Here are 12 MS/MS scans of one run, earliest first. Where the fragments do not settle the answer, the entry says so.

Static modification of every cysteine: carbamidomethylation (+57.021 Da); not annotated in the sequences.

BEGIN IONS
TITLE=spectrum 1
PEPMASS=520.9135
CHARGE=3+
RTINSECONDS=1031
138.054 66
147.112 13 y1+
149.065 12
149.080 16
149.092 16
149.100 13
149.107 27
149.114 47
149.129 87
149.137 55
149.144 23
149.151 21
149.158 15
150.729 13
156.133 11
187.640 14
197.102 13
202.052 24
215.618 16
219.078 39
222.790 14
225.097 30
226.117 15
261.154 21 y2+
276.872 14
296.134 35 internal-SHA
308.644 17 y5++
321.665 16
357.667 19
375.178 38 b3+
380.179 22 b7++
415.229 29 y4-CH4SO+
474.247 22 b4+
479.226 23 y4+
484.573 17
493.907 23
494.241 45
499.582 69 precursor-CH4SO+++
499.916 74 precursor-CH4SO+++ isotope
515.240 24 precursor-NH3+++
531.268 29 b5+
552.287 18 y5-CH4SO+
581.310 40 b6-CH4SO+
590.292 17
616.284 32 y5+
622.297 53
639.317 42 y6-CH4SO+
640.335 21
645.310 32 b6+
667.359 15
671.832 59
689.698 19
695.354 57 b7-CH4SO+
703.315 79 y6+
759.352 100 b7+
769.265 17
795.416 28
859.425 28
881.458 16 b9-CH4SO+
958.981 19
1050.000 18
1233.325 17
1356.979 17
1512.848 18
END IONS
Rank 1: RAM[Oxidation]VGNNVSHAM[Oxidation]NK 0.99
Modified residues: oxidation on M3 and oxidation on M12
Theoretical neutral mass: 1559.7297 Da
Organism: Flavobacterium johnsoniae
Neutral mass: 1559.719 Da

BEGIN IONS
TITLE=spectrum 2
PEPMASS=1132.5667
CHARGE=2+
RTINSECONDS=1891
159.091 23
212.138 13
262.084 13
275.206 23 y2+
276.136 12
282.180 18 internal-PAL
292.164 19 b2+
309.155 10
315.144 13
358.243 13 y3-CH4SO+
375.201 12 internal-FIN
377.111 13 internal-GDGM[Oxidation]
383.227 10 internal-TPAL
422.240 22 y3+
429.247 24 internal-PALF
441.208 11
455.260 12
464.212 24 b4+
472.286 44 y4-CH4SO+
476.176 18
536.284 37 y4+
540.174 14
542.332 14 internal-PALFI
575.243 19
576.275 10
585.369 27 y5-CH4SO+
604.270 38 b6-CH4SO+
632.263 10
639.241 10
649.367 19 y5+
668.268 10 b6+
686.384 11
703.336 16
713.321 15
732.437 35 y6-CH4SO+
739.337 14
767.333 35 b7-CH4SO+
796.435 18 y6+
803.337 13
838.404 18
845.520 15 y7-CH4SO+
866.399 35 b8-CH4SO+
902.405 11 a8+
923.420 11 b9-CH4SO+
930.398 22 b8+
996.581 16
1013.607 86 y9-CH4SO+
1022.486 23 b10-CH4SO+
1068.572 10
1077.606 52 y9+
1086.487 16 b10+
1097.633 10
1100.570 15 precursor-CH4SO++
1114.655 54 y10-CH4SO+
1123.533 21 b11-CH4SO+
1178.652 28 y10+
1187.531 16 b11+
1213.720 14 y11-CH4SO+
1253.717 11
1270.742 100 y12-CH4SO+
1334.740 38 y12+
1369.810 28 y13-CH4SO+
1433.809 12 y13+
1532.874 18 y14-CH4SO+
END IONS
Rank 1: YKGDGM[Oxidation]YVGVTPALFINM[Oxidation]KK 0.99
Modified residues: oxidation on M6 and oxidation on M18
Theoretical neutral mass: 2263.1381 Da
Organism: Flavobacterium johnsoniae
Neutral mass: 2263.119 Da

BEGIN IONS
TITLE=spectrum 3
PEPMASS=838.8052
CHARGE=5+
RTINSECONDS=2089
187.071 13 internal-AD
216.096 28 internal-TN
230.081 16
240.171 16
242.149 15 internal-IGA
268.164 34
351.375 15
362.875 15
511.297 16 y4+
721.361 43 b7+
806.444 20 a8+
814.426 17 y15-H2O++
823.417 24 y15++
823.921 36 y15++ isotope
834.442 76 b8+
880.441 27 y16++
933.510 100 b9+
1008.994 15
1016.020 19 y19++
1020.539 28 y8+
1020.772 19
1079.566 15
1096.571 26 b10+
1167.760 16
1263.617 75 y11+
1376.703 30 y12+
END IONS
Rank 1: LIHENGGLVYM[Oxidation]DGANM[Oxidation]NAQVGLTNPATIGADVCHLNLHK 0.90
Modified residues: oxidation on M11 and oxidation on M16
Theoretical neutral mass: 4189.0143 Da
Organism: Flavobacterium johnsoniae
Neutral mass: 4188.990 Da

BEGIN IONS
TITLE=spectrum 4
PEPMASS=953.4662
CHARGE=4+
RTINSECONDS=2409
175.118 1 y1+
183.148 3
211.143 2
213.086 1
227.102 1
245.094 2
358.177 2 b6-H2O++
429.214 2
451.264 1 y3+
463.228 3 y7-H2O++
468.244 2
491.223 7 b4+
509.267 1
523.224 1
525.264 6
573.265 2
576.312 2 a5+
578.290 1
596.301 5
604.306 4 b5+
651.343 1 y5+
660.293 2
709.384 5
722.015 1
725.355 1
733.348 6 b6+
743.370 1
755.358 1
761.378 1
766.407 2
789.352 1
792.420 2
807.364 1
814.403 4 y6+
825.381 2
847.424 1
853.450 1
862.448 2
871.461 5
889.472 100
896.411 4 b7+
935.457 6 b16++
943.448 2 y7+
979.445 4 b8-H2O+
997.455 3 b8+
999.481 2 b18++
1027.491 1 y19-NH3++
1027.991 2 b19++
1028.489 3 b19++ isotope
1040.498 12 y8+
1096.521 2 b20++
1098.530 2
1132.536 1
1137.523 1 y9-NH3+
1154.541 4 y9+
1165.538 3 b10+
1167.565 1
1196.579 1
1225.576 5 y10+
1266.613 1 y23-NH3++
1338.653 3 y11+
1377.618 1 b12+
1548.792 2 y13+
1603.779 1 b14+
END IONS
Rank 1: [Gln->pyro-Glu]-QLEHIEYTPAPDIIHEGAGHAPIIANPEYAEYLR 0.99
Modified residues: cyclisation to pyroglutamate on the N-terminus
Theoretical neutral mass: 3809.8689 Da
Organism: Flavobacterium johnsoniae
Neutral mass: 3809.836 Da

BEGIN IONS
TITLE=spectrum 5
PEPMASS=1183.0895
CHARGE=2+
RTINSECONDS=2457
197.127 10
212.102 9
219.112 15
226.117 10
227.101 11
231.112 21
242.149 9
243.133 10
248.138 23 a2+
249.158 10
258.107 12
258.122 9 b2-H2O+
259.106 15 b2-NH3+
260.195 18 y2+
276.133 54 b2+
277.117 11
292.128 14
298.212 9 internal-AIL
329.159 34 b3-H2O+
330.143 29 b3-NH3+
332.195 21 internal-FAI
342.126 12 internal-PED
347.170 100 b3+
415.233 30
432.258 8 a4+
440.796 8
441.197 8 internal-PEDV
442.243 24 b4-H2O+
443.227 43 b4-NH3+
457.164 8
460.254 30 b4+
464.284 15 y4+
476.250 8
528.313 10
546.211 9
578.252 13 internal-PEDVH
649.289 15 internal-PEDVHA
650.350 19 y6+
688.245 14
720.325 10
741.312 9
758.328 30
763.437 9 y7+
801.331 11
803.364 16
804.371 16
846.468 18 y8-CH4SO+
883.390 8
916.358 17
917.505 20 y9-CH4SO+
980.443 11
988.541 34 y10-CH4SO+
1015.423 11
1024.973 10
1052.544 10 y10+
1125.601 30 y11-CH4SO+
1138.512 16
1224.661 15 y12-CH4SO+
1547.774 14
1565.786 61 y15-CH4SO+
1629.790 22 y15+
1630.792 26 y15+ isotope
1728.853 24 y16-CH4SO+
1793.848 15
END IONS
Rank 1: QFAILYPEDVHAAM[Oxidation]IGEGFLK 0.90
Modified residues: oxidation on M14
Theoretical neutral mass: 2364.1824 Da
Organism: Flavobacterium johnsoniae
Neutral mass: 2364.164 Da

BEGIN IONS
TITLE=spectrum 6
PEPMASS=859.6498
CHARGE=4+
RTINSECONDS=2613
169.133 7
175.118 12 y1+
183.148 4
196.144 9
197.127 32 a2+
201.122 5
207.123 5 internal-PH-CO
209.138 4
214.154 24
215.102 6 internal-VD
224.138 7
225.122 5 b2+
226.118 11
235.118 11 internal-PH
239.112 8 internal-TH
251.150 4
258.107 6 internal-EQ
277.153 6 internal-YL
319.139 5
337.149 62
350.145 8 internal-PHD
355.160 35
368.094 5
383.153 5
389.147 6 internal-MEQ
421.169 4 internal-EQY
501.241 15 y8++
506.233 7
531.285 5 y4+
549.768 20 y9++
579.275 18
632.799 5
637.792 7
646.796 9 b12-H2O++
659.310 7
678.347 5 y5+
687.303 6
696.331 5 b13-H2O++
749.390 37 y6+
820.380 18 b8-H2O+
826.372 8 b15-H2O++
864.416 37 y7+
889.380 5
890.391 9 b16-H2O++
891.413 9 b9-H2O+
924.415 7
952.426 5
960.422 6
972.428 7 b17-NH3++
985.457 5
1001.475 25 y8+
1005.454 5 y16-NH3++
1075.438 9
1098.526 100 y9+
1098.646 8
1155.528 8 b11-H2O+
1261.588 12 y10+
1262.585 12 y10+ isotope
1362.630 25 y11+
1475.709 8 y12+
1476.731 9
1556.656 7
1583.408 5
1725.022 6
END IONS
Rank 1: [Gln->pyro-Glu]-QIENGVVDAYTHVMEQYLTYPHDAFLQDR 0.90
Modified residues: cyclisation to pyroglutamate on the N-terminus
Theoretical neutral mass: 3434.5878 Da
Organism: Flavobacterium johnsoniae
Neutral mass: 3434.570 Da

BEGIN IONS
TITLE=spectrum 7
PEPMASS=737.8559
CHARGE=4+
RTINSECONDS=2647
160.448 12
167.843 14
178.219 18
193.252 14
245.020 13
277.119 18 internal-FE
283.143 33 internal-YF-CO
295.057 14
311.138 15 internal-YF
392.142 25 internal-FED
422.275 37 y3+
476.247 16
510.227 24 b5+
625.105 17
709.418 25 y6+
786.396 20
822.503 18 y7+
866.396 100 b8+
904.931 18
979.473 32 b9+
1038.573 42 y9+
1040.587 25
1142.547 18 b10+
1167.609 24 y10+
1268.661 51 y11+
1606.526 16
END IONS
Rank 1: LSDHGLDQIYFEDFTESEISSIFKK 0.90
Modified residues: none
Theoretical neutral mass: 2947.4127 Da
Organism: Flavobacterium johnsoniae
Neutral mass: 2947.394 Da

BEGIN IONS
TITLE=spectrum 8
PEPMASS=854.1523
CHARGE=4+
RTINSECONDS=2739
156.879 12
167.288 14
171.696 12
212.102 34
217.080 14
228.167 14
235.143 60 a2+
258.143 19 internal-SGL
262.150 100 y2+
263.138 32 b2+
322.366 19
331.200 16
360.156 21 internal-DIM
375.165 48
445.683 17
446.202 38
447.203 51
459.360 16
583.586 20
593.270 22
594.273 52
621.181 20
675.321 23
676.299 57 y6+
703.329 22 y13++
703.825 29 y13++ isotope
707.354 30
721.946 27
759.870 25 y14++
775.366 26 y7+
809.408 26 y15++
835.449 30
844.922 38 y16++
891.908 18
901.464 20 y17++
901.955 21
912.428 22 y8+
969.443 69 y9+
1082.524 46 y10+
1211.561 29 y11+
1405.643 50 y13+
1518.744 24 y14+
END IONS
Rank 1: VYSGLM[Oxidation]DIMDDNELLAVIGHEIGHVANNDSR 0.45 or VYSGLMDIM[Oxidation]DDNELLAVIGHEIGHVANNDSR 0.45
Positional isomers that this scan does not fully resolve.
Organism: Flavobacterium johnsoniae
Neutral mass: 3412.580 Da

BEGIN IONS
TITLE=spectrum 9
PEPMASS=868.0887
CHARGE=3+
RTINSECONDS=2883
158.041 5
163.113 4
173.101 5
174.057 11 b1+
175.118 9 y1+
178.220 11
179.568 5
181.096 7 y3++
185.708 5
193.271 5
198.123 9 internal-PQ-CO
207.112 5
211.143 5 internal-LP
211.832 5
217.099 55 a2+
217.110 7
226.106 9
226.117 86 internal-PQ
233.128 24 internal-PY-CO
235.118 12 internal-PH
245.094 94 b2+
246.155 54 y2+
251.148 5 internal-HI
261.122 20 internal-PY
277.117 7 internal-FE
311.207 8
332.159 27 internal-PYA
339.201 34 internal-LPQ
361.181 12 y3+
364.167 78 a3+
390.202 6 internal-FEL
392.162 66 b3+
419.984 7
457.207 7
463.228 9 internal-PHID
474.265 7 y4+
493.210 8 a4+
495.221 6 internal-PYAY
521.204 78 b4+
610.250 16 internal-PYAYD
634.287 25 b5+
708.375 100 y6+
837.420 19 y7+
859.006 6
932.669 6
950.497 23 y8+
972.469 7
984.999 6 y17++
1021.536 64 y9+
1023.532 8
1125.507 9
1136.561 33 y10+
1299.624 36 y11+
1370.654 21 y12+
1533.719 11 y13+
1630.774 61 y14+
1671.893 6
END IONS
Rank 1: [Acetyl]-MAFELPQLPYAYDALEPHIDAR 0.99
Modified residues: acetylation on the N-terminus
Theoretical neutral mass: 2601.2574 Da
Organism: Flavobacterium johnsoniae
Neutral mass: 2601.244 Da

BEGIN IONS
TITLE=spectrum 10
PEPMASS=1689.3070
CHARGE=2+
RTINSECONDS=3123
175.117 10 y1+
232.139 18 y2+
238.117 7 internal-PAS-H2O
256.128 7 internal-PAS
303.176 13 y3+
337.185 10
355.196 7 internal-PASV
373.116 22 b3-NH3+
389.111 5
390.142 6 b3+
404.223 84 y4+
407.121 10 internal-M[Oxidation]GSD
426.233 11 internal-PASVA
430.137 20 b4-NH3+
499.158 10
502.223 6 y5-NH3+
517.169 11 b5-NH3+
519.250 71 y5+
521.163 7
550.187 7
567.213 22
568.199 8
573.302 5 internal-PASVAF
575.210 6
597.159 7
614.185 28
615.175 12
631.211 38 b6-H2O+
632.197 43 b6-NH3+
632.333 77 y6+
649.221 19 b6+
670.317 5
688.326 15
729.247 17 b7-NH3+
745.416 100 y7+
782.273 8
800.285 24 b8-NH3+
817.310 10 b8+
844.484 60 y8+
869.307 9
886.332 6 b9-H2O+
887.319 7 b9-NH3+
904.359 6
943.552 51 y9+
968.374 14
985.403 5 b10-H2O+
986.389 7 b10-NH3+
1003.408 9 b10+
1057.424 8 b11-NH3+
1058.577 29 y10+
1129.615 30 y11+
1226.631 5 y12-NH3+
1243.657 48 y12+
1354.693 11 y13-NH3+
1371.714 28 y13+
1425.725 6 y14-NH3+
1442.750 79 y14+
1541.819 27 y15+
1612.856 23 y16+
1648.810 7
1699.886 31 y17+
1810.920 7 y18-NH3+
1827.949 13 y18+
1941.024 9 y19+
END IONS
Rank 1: QNM[Oxidation]GSDPASVAFDTLQSAVAQNADVVIIDTAGR 0.99
Modified residues: oxidation on M3
Theoretical neutral mass: 3376.6205 Da
Organism: Flavobacterium johnsoniae
Neutral mass: 3376.599 Da

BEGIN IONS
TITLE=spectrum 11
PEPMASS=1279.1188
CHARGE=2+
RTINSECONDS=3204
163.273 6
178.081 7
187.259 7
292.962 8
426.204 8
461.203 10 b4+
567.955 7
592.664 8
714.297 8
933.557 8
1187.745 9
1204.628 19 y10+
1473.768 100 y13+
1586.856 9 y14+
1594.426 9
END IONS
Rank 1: M[Oxidation]ALEM[Oxidation]ESFIPATPFGIMELLER 0.60
Neutral mass: 2556.223 Da

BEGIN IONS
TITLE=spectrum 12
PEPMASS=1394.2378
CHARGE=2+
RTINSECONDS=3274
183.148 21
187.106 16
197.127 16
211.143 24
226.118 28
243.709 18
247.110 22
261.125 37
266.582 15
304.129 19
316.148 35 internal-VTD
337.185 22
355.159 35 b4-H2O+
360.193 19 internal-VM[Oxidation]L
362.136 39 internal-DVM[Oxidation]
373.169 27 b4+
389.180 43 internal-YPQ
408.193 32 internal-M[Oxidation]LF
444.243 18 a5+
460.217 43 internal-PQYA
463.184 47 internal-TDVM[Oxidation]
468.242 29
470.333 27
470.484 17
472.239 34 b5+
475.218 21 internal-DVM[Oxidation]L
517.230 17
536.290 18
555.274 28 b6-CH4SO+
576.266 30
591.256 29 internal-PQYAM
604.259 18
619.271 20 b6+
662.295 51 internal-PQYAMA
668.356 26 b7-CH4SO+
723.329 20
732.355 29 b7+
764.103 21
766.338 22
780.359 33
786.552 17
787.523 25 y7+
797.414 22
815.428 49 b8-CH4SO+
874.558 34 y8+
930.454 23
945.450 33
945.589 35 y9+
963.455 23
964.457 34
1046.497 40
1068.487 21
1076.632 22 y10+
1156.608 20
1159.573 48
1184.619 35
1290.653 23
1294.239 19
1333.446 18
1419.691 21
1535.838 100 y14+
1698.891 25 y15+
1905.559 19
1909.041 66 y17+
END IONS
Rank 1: GVTDVM[Oxidation]LFPLYPQYAMASTLTILVK 0.90
Modified residues: oxidation on M6
Theoretical neutral mass: 2786.4638 Da
Organism: Flavobacterium johnsoniae
Neutral mass: 2786.461 Da

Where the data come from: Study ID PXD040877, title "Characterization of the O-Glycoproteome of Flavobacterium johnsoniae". The sample derives from Flavobacterium johnsoniae UW101. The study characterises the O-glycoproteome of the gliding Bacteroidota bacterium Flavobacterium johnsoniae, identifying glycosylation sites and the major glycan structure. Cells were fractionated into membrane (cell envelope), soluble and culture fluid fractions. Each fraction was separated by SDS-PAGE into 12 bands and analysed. Conditions of this sample: strain: UW101; material: soluble fraction; extract: SDS-PAGE gel bands, trypsin digest. Digest: trypsin. Instrument for these spectra: Orbitrap Fusion Lumos.